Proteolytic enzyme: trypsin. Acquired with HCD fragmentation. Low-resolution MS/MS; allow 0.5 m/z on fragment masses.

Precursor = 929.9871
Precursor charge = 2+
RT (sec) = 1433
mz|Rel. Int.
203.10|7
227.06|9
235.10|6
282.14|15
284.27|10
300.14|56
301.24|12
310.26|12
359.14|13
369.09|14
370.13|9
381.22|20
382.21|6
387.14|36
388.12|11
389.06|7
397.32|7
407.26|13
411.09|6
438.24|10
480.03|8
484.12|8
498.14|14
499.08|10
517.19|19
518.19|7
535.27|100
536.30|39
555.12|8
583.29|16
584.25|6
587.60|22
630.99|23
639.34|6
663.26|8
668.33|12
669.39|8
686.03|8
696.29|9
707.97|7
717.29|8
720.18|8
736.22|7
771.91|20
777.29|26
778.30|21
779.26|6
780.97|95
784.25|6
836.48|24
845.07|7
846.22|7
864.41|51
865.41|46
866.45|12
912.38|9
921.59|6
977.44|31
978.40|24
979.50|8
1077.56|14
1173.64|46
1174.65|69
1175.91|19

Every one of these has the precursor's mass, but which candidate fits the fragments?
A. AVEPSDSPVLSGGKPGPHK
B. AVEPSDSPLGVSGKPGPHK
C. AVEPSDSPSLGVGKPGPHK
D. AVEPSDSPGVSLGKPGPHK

A, AVEPSDSPVLSGGKPGPHK.

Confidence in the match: almost certain
Explained peaks: 282.14 b3-18, 284.27 y2, 300.14 b3, 369.09 a4, 381.22 y3, 382.21 y3+i, 397.32 b4, 438.24 y4, 484.12 b5, 517.19 y5-18, 535.27 y5, 536.30 y5+i, 587.60 y12^2, 630.99 y13^2, 663.26 y6 or b14^2, 668.33 b7-18, 777.29 y8, 845.07 y17^2, 864.41 y9, 977.44 y10, 978.40 y10+i, 1173.64 y12